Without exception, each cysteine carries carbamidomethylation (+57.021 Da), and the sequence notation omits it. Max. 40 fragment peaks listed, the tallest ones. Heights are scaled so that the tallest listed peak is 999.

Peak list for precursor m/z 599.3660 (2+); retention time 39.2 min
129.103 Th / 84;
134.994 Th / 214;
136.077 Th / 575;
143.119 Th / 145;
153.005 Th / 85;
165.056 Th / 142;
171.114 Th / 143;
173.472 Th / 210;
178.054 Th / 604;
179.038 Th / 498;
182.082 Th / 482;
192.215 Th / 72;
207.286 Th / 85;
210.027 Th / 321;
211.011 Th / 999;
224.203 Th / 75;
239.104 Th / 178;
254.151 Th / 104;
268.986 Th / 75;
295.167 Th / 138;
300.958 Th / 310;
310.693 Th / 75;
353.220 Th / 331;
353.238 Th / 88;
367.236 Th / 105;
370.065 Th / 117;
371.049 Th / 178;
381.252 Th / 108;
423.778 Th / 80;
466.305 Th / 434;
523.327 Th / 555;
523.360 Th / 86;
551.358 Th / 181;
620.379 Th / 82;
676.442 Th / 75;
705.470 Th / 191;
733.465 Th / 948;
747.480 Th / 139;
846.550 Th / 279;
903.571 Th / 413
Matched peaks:
| m/z | ion |
|---|---|
| 239.10 | y2 +YG |
| 466.31 | b5 |
| 676.44 | b7 +PI |
| 846.55 | b9 +LG |
| 136.08 | imm Y |
Top candidate: VPVIGPILGLYG, favoured
Measured neutral mass: 1196.717 Da

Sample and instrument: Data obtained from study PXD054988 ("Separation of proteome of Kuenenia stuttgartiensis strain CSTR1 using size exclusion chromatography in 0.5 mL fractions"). Species: Candidatus Kuenenia stuttgartensis. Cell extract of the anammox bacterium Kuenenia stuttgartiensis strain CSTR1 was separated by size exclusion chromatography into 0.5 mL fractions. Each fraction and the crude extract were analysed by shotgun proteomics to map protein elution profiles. Conditions of this sample: run type: fraction series; strain: CSTR1; material: cell extract; extract: size exclusion fraction F3 (0.5 mL); fraction: F3. Digestion: trypsin. Spectra were acquired by HCD fragmentation; the instrument was Orbitrap Fusion.